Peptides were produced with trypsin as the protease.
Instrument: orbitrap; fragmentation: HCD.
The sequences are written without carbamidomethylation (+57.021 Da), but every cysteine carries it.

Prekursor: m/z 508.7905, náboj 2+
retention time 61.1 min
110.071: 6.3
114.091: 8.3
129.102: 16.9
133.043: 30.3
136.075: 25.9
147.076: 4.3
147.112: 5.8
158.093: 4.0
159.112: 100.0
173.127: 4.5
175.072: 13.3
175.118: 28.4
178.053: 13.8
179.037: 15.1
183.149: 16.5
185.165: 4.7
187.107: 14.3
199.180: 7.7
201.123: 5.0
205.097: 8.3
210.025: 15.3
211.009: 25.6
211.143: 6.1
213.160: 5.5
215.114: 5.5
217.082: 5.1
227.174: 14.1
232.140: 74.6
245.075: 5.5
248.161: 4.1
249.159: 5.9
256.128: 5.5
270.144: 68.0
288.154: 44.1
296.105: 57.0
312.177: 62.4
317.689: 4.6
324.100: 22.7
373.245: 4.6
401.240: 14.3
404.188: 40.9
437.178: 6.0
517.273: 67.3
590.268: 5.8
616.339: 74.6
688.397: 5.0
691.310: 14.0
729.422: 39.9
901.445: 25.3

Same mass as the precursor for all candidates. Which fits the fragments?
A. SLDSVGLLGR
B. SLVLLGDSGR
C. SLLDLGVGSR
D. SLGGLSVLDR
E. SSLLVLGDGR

Answer: E (SSLLVLGDGR). A count of matched b and y ions gives 3 for A, 3 for B, 2 for C, 2 for D and 9 for E.

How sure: high
Peak labels: a(2) = 147.08, y(1)-NH3 = 158.09, SL-CO internal = 173.13, b(2) = 175.07, y(1) = 175.12, LV-CO internal = 185.17, LL-CO internal = 199.18, SL internal = 201.12, LV internal = 213.16, y(2)-NH3 = 215.11, LL internal = 227.17, y(2) = 232.14, b(3)-H2O = 270.14, b(3) = 288.15, a(4) = 373.25, b(4) = 401.24, y(4) = 404.19, y(5) = 517.27, y(6) = 616.34, y(7) = 729.42